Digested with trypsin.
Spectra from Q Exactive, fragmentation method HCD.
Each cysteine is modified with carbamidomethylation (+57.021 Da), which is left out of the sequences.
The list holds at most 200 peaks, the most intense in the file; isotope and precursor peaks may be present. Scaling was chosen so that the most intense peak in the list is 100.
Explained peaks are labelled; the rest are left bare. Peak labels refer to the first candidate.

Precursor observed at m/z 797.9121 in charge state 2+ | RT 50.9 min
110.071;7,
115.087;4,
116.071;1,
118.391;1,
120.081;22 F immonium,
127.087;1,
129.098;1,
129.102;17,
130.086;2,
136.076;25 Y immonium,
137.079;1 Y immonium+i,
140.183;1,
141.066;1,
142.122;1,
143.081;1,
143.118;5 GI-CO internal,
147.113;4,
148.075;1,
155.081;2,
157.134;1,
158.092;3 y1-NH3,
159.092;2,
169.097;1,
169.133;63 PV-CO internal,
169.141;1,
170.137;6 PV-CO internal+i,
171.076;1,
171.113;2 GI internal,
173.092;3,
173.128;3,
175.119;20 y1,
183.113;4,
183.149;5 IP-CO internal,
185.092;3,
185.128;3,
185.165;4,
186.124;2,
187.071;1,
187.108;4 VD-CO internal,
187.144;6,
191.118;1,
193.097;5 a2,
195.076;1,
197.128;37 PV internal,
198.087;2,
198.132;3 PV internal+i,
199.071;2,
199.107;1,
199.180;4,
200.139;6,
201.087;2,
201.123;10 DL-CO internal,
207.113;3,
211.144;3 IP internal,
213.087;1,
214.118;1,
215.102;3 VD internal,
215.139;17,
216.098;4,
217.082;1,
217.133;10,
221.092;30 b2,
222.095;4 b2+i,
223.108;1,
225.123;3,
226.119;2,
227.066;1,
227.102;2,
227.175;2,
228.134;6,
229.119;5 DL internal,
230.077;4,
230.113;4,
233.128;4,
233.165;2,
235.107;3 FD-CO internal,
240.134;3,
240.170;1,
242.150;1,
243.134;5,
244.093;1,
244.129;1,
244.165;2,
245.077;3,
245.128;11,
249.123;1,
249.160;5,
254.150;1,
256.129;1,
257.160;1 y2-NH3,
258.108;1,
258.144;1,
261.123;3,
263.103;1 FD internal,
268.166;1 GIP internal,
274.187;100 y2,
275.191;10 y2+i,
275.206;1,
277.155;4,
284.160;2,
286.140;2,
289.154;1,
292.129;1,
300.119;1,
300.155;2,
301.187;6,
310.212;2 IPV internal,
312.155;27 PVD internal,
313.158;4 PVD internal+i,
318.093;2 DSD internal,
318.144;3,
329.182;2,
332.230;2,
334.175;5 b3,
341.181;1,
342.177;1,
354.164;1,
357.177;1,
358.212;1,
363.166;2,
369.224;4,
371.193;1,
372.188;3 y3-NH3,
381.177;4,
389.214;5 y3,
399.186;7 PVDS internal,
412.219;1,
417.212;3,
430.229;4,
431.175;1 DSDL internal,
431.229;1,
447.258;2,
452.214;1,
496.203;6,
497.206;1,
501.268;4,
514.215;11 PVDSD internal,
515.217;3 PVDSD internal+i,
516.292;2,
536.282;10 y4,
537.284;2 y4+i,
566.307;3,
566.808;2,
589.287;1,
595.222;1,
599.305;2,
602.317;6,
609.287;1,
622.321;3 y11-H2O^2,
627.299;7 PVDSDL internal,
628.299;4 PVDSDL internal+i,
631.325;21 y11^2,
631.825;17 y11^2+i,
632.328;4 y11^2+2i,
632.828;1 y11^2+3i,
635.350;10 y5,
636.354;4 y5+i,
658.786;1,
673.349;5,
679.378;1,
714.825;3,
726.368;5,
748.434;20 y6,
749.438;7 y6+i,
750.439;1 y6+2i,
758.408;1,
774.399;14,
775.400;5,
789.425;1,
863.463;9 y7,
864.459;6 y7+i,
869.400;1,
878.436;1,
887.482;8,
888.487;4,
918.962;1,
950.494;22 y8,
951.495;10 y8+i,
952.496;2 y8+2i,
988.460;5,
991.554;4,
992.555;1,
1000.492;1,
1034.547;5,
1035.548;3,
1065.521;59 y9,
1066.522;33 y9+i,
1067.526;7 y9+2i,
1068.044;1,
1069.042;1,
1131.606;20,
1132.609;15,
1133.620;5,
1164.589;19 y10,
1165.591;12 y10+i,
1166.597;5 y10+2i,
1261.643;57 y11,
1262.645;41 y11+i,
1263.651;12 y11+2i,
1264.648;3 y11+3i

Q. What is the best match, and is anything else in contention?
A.
1. YGIPVDSDLVFDVR (99%)